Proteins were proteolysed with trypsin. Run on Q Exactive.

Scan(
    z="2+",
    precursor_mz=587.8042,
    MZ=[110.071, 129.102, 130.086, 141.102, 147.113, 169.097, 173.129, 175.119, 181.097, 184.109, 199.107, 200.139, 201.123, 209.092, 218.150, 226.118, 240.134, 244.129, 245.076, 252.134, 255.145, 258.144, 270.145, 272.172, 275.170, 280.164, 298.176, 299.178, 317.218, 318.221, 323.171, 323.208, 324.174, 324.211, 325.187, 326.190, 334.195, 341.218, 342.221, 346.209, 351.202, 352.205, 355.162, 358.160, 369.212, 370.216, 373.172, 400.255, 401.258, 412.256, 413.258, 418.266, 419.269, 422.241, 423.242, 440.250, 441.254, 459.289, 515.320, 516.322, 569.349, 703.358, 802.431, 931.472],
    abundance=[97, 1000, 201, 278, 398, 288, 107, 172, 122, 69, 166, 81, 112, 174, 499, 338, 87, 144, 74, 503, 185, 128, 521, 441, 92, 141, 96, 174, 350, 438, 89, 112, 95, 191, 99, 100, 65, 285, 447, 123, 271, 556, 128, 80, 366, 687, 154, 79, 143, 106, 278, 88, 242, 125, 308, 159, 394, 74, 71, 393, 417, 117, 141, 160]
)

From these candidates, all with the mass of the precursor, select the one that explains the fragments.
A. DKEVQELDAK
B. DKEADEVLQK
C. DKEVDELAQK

C; DKEVDELAQK.

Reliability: confident
Fragment assignments: 129.10 is y1-H2O, 130.09 is y1-NH3, 147.11 is y1, 226.12 is b2-H2O, 244.13 is b2, 258.14 is y2-NH3, 275.17 is y2, 346.21 is y3, 355.16 is b3-H2O, 373.17 is b3, 459.29 is y4, 703.36 is y6, 802.43 is y7, 931.47 is y8